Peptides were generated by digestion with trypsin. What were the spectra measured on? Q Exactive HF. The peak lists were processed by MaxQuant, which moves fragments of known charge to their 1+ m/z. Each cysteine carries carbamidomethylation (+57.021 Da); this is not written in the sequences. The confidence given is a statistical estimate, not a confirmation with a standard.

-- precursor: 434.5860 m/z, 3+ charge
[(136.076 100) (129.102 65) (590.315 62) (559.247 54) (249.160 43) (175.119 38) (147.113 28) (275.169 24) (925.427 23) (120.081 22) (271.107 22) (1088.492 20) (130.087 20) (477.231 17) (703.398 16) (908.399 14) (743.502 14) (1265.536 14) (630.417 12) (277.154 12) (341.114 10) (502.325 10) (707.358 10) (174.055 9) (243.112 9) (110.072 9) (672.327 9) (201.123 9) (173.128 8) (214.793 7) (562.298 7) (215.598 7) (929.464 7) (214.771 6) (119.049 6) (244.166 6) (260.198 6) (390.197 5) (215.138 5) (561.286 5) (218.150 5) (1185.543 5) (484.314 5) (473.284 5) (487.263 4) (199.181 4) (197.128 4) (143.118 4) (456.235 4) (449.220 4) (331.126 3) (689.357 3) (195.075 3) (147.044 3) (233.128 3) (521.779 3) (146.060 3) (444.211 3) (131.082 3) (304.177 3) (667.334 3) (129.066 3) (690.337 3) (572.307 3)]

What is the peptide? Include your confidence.
SAREDIKEILK
Estimated confidence: 0.99
Runners-up: none found

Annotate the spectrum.
129.10 -> y1-H2O, 559.25 -> b5, 147.11 -> y1, 130.09 -> y1-NH3, 743.50 -> y6, 630.42 -> y5, 502.33 -> y4, 672.33 -> b6, 929.46 -> b8, 260.20 -> y2, 484.31 -> y4-H2O, 456.24 -> b8-H2O++, 521.78 -> b9++, 131.08 -> a2